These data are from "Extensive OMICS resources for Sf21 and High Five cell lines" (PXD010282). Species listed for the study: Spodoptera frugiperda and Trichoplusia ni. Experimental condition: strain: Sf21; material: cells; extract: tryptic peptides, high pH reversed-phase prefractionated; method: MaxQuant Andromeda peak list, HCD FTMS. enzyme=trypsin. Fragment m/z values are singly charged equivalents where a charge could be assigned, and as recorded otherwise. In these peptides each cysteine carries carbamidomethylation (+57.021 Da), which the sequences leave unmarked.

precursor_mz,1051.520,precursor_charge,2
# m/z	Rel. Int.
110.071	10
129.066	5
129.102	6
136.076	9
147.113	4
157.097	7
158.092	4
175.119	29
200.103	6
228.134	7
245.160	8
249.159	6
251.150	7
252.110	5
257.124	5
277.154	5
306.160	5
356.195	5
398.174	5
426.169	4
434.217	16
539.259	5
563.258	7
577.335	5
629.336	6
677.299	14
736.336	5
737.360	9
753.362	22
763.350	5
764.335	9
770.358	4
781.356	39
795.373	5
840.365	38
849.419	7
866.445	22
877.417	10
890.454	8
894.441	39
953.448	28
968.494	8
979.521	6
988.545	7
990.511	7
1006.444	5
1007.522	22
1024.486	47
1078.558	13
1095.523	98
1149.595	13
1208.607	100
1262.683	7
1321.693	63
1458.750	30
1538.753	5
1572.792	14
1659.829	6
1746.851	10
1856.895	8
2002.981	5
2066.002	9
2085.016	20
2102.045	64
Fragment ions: y1+ at 175.119, y2+ at 306.160, y3+ at 434.217, y4+ at 563.258, y5+ at 677.299, y6+ at 840.365, y7+ at 953.448, y8+ at 1024.486, y9+ at 1095.523, y10+ at 1208.607, y11+ at 1321.693, y12+ at 1458.750, y13+ at 1572.792, y14+ at 1659.829, y15+ at 1746.851, y18+ at 2002.981, b2+ at 157.097, b3+ at 228.134, b4+ at 356.195, b8+ at 781.356, b9+ at 894.441, b10+ at 1007.522, b11+ at 1078.558, b12+ at 1149.595, b13+ at 1262.683, y1-NH3+ at 158.092, y9-H2O++ at 539.259, y16-H2O+ at 1856.895, b8-H2O+ at 763.350, b8-NH3+ at 764.335, b9-NH3+ at 877.417, a2+ at 129.102, a8+ at 753.362, a9+ at 866.445, a10+ at 979.521, prec+ at 2102.045, internal GA at 129.066, internal AQ at 200.103, internal IY-CO at 249.159, internal HL at 251.150, internal NH at 252.110, internal GAQ at 257.124, internal IY at 277.154, internal SSNH at 426.169, imm. H at 110.071, imm. Y at 136.076
Match: VGAQSSNHLIAAIYNEQMR, 0.90
Modified residues: none
Share of listed intensity explained: 87%
Bond coverage: 18 of 18
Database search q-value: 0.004
Precursor neutral mass: 2101.025 Da